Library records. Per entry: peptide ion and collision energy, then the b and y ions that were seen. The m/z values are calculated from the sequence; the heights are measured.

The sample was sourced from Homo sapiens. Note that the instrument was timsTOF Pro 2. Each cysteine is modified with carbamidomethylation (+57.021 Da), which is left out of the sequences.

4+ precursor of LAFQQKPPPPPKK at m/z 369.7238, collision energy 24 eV
275.208:1.00 [y2]
601.340:0.99 [b11²⁺]
372.261:0.70 [y3]
469.313:0.67 [y4]
663.419:0.62 [y6]
760.472:0.57 [y7]
566.366:0.46 [y5]
588.314:0.06 [b5]

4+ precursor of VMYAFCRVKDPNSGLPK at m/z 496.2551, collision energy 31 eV
794.917:1.00 [y14²⁺]
827.426:0.81 [y8]
244.166:0.64 [y2]
712.399:0.53 [y7]
612.285:0.49 [b5]
414.271:0.42 [y4]
501.303:0.42 [y5]
605.849:0.42 [y11²⁺]
357.250:0.38 [y3]
759.398:0.37 [y13²⁺]
615.346:0.18 [y6]
876.448:0.15 [y15²⁺]

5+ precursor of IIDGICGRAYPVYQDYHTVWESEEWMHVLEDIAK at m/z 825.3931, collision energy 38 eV
462.761:1.00 [y8²⁺]
560.284:0.98 [b10²⁺]
528.281:0.97 [y9²⁺]
1051.499:0.91 [y17²⁺]
1323.103:0.89 [y21²⁺]
621.321:0.84 [y10²⁺]
399.224:0.83 [b4]
951.441:0.75 [y15²⁺]
688.388:0.68 [y6]
793.880:0.67 [y13²⁺]
446.261:0.56 [y4]
924.515:0.48 [y8]
1119.562:0.36 [b10]

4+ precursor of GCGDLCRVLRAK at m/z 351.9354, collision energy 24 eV
451.771:1.00 [y7²⁺]
565.827:0.90 [y9²⁺]
508.313:0.84 [y8²⁺]
594.338:0.63 [y10²⁺]
586.404:0.42 [y5]
487.335:0.40 [y4]

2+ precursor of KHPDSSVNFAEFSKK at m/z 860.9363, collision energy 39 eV
266.161:1.00 [b2]
1455.711:0.60 [y13]
1243.632:0.54 [y11]
362.240:0.53 [y3]
509.308:0.51 [y4]
709.388:0.48 [y6]
1083.522:0.42 [b10]
652.305:0.40 [b6]
1212.564:0.30 [b11]
865.416:0.27 [b8]
638.351:0.26 [y5]
1358.659:0.20 [y12]
1359.633:0.17 [b12]

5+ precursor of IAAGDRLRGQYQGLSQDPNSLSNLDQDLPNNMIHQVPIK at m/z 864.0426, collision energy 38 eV
995.015:1.00 [y17²⁺]
881.451:0.80 [y15²⁺]
1164.588:0.76 [b22²⁺]
915.466:0.72 [b17²⁺]
1121.072:0.62 [b21²⁺]
750.408:0.61 [b14²⁺]
1021.014:0.60 [b19²⁺]
601.325:0.60 [b11²⁺]
456.318:0.59 [y4]
665.355:0.58 [b12²⁺]
1138.589:0.52 [y20²⁺]
793.924:0.52 [b15²⁺]
857.953:0.51 [b16²⁺]
759.909:0.50 [y13²⁺]
357.250:0.48 [y3]
1038.531:0.47 [y18²⁺]
645.853:0.46 [y11²⁺]
937.993:0.45 [y16²⁺]
823.938:0.41 [y14²⁺]
1095.073:0.40 [y19²⁺]
1301.650:0.40 [y23²⁺]
1244.137:0.38 [y22²⁺]
1403.783:0.25 [y12]
1290.699:0.19 [y11]
965.560:0.19 [y8]
1221.610:0.19 [b23²⁺]
721.436:0.15 [y6]

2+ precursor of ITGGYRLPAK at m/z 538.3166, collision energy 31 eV
861.494:1.00 [y8]
962.542:0.36 [y9]
761.430:0.32 [b7]
315.203:0.31 [y3]
747.451:0.28 [y6]
215.139:0.26 [b2]
648.346:0.26 [b6]
584.388:0.25 [y5]
492.245:0.20 [b5]
804.473:0.19 [y7]
929.520:0.15 [b9]

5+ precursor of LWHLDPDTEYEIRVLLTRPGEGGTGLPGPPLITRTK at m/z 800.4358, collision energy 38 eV
463.295:1.00 [y8²⁺]
505.309:0.85 [y4]
540.332:0.83 [y10²⁺]
618.393:0.67 [y5]
825.962:0.58 [y17²⁺]
414.769:0.54 [y7²⁺]
1079.657:0.53 [y10]
828.530:0.52 [y7]
982.604:0.47 [y9]
925.583:0.44 [y8]
834.904:0.43 [b13²⁺]
550.314:0.39 [b4]
437.230:0.33 [b3]
731.477:0.25 [y6]
665.341:0.06 [b5]

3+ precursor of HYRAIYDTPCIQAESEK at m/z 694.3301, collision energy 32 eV
510.749:1.00 [b8²⁺]
460.225:0.71 [b7²⁺]
559.275:0.56 [b9²⁺]
691.326:0.53 [y6]
795.380:0.53 [b13²⁺]
919.442:0.51 [b7]
482.724:0.45 [y8²⁺]
581.774:0.44 [y10²⁺]
1162.541:0.42 [y10]
531.250:0.42 [y9²⁺]
563.267:0.42 [y5]
321.180:0.41 [b5²⁺]
639.290:0.39 [b10²⁺]
402.711:0.38 [b6²⁺]
890.930:0.38 [y15²⁺]
759.862:0.38 [b12²⁺]
804.415:0.37 [b6]
492.230:0.35 [y4]
972.462:0.34 [y16²⁺]
695.832:0.33 [b11²⁺]
301.130:0.30 [b2]
1020.490:0.29 [b8]
402.709:0.29 [y7²⁺]
1061.493:0.26 [y9]
363.187:0.25 [y3]
964.440:0.25 [y8]
720.819:0.24 [y12²⁺]
1277.573:0.17 [b10]
641.352:0.16 [b5]
1277.568:0.15 [y11]
804.410:0.10 [y7]
639.288:0.07 [y11²⁺]

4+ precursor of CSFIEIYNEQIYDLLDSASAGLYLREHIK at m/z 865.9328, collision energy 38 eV
1032.542:1.00 [y18²⁺]
722.899:0.97 [y13²⁺]
893.497:0.95 [y16²⁺]
750.349:0.87 [b6]
643.864:0.83 [y11²⁺]
780.412:0.80 [y14²⁺]
397.256:0.72 [y3]
395.138:0.63 [b3]
637.265:0.63 [b5]
836.954:0.63 [y15²⁺]
913.412:0.62 [b7]
1089.084:0.62 [y19²⁺]
951.010:0.61 [y17²⁺]
1071.631:0.58 [y8]
1156.498:0.50 [b9]
1284.557:0.49 [b10]
795.484:0.48 [y6]
1286.722:0.41 [y11]
1199.690:0.36 [y10]
1397.641:0.32 [b11]
682.399:0.23 [y5]
1027.455:0.17 [b8]

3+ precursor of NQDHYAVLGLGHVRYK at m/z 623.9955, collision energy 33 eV
351.706:1.00 [y5²⁺]
606.864:1.00 [y11²⁺]
814.439:0.96 [y14²⁺]
365.151:0.87 [b6²⁺]
759.426:0.87 [y6]
466.277:0.70 [y3]
243.109:0.69 [b2]
565.346:0.69 [y4]
756.925:0.68 [y13²⁺]
872.510:0.61 [y7]
828.363:0.58 [b7]
998.469:0.50 [b9]
1111.553:0.47 [b10]
729.295:0.41 [b6]
929.532:0.31 [y8]
658.258:0.31 [b5]
702.405:0.28 [y5]
1168.575:0.19 [b11]